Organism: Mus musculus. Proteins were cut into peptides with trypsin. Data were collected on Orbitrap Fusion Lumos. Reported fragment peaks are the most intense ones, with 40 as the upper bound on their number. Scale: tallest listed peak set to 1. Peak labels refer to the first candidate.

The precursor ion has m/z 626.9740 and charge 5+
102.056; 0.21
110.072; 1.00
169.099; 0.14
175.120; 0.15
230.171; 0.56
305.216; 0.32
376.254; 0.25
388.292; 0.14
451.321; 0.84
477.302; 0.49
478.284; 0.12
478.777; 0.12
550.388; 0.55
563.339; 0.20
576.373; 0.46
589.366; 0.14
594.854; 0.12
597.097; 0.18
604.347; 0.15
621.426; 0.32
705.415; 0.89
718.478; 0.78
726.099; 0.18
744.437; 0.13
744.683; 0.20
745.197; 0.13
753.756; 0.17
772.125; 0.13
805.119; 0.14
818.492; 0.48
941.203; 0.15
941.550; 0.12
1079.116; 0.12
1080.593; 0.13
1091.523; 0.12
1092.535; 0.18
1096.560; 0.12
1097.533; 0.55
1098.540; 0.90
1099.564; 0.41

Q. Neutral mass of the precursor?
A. In daltons, 3129.834, from (m/z − 1.00728) × 5.

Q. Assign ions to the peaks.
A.
- 451.321: y1+ +K[TMTpro]
- 550.388: y2+ +V
- 621.426: y3+ +A
- 718.478: y4+ +P
- 726.099: y11+++
- 376.254: b1+ +[TMTpro]-A
- 477.302: b2+ +T
- 576.373: b3+ +V
- 705.415: b4+ +E
- 818.492: b5+ +L
- 478.284: b6++ +H
- 805.119: b13+++
- 169.099: int(PA)
- 102.056: imm. E
- 110.072: imm. H
- 305.216: whole tag

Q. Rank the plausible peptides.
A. [TMTpro]-ATVELHEDK[TMTpro]K[TMTpro]EGYPAVK[TMTpro], confident

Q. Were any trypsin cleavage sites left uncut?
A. The chain stayed uncut after K9 and K10, which makes 2.

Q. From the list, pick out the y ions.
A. y1, y2, y3, y4 and y11.

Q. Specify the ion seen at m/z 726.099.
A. m/z 726.099 = y11+++; the last 11 residues (EDKKEGYPAVK), charge 3+.